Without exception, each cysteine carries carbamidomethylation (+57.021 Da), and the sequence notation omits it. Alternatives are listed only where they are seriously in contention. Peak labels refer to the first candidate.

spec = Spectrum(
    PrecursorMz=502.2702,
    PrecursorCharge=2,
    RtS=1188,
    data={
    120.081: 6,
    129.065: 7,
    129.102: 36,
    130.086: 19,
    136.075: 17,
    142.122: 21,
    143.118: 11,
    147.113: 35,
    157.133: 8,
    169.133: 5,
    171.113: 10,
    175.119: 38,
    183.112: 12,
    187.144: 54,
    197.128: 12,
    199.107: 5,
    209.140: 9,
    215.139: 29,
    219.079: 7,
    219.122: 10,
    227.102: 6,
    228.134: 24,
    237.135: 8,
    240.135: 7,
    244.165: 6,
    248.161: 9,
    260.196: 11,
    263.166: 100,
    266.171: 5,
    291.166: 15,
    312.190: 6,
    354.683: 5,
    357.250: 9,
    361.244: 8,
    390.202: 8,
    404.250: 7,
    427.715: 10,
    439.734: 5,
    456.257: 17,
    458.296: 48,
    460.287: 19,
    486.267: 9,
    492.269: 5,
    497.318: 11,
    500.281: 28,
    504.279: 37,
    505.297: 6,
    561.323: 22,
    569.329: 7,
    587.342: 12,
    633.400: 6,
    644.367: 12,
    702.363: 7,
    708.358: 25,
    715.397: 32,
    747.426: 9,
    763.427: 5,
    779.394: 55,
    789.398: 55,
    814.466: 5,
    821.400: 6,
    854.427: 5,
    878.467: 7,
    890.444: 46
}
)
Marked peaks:
ion	m/z
y1	147.11
y2	248.16
y3	361.24
y4	458.30
y5	587.34
y6	702.36
y7	789.40
y8	890.44
b2	215.14
y1-H2O	129.10
y1-NH3	130.09
y5-H2O	569.33
b2-H2O	197.13
a2	187.14
int PLT	312.19
Rank 1: ITSDEPLTK (99%)
Modifications: none
Elemental formula: C43H74N10O17
Calculated mass: 1002.5233 Da
Share of listed intensity explained: 35%
Cleavages seen: 8 of 8
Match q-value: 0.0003
From protein: Ataxin-10 (ATXN10, Q9UBB4)
Position in protein: 254-262
Precursor neutral mass: 1002.526 Da
Order not fixed by the main ion series: none

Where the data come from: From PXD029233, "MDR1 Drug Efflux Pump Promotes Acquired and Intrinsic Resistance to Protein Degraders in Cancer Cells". Species of origin: Homo sapiens. Conditions of this sample: strain: SUM159; material: cancer cells; resistance: MZ1-resistant; extract: total proteome. Protease for the digest: trypsin. The experiment used HCD for fragmentation.